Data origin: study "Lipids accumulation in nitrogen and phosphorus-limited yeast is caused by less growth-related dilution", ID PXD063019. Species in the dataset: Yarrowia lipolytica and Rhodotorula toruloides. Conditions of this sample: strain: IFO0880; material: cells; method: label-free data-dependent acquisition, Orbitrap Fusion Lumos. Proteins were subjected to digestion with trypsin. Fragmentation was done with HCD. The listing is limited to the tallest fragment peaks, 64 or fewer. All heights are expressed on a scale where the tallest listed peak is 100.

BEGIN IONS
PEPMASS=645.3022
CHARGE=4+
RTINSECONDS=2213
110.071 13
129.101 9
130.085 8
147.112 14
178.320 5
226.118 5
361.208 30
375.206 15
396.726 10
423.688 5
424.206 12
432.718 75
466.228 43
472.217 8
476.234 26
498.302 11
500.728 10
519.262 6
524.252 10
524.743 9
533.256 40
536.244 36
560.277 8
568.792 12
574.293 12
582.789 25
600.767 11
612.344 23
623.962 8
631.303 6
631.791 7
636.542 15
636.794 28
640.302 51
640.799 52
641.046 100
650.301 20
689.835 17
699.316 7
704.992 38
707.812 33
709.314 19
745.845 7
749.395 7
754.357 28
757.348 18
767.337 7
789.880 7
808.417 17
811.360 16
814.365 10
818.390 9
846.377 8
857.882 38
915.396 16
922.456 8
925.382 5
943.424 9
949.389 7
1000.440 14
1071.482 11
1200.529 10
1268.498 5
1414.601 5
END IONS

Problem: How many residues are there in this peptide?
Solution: 24 amino acid residues.

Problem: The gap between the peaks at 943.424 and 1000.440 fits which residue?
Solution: The gap comes to 57.016. The residue that fits is glycine (G), residue mass 57.021.

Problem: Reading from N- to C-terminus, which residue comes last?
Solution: Lysine, K.

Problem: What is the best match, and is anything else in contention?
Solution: IRVENHDSNVDVEAGPHGADFGDK
P(correct): 0.99

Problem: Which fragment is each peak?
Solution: prec-NH3⁴⁺ = 641.046; b7²⁺ = 432.718; prec-H2O⁴⁺ = 640.799; b11²⁺ = 640.302; y4 = 466.228; b9²⁺ = 533.256; y17²⁺ = 857.882; b20³⁺ = 704.992; y11²⁺ = 536.244; y14²⁺ = 707.812; b13²⁺ = 754.357; b8²⁺ = 476.234; b10²⁺ = 582.789; b5 = 612.344; y13²⁺ = 650.301; y7 = 709.314; y15²⁺ = 757.348; b12²⁺ = 689.835; b23³⁺ = 811.360; y18²⁺ = 915.396; b6²⁺ = 375.206; y1 = 147.112; y10 = 1000.440; imm(H) = 110.071; b7-NH3²⁺ = 424.206; b4 = 498.302; y11 = 1071.482; y12²⁺ = 600.767; y12 = 1200.529; y16²⁺ = 814.365; b9-H2O²⁺ = 524.252; y10²⁺ = 500.728; y9 = 943.424; b9-NH3²⁺ = 524.743; y1-H2O = 129.101; b15²⁺ = 818.390; y9²⁺ = 472.217; y1-NH3 = 130.085; b17³⁺ = 623.962; y8 = 846.377; b6 = 749.395; b14²⁺ = 789.880; b13-NH3²⁺ = 745.845; b11-NH3²⁺ = 631.791; b11-H2O²⁺ = 631.303; AGP internal = 226.118; y8²⁺ = 423.688